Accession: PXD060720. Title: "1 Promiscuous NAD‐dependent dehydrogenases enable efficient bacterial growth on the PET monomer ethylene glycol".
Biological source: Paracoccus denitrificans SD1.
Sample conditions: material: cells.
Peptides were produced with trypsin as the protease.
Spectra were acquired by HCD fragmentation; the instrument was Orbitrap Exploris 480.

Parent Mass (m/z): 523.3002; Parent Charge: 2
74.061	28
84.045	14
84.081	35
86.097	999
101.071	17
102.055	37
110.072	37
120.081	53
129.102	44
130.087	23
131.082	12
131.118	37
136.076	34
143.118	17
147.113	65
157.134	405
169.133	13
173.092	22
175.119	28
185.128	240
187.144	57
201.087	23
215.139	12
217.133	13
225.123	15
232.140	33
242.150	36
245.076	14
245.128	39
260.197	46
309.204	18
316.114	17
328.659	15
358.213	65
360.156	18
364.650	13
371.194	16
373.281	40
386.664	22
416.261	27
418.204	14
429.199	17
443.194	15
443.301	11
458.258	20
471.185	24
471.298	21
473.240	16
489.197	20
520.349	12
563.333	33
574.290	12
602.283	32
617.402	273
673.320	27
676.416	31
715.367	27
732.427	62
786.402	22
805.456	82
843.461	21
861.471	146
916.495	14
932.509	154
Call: LAEDPFLLK - confident
Modified residues: none
Elemental formula: C50H80N10O14
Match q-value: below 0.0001
From protein: Reverse transcriptase domain-containing protein (Pden_0447, A1AZ67)
Protein positions: 749-757
Neutral mass: 1044.586 Da
Fragment ions: 84.045 is immonium E-H2O | 84.081 is immonium K-NH3 | 86.097 is immonium L/I | 102.055 is immonium E | 120.081 is immonium F | 129.102 is y1-H2O | 130.087 is y1-NH3 | 147.113 is y1 | 157.134 is a2 | 173.092 is AE-CO internal | 185.128 is b2 | 201.087 is AE internal | 217.133 is PF-CO internal | 245.076 is ED internal | 245.128 is PF internal | 260.197 is y2 | 309.204 is y5 2+ | 316.114 is AED internal | 358.213 is PFL internal | 360.156 is DPF internal | 373.281 is y3 | 429.199 is b4 | 471.298 is PFLL internal | 473.240 is DPFL internal | 489.197 is EDPF internal | 520.349 is y4 | 617.402 is y5 | 673.320 is b6 | 732.427 is y6 | 786.402 is b7 | 843.461 is y7-H2O | 861.471 is y7 | 932.509 is y8